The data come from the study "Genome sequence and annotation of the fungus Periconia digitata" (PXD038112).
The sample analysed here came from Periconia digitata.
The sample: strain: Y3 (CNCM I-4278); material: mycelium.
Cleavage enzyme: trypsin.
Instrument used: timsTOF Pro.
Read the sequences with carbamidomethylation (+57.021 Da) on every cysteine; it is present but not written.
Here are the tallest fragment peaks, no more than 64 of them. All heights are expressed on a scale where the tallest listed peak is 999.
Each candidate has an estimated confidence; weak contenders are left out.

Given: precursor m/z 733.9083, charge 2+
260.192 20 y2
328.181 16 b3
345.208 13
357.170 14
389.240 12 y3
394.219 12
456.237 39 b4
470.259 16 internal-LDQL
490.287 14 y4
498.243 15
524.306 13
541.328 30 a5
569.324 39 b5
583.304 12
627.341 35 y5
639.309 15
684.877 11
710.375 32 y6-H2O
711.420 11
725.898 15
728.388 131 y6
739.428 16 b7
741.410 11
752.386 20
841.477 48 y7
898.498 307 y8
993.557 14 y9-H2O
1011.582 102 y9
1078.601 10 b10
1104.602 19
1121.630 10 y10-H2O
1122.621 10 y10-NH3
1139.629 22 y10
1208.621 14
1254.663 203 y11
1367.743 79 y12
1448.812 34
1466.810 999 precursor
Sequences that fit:
#1 VLDQLGITHTEIK (99%)
Modified residues: none | Chemical formula: C65H111N17O21 | Precursor error: -8.2 ppm | Cleavages seen: 11 of 12 | Source protein: non-specific serine/threonine protein kinase (PDIGIT_LOCUS1161, A0A9W4U5P3) | Position in protein: 866-878 | Species: Periconia digitata | Precursor neutral mass: 1465.802 Da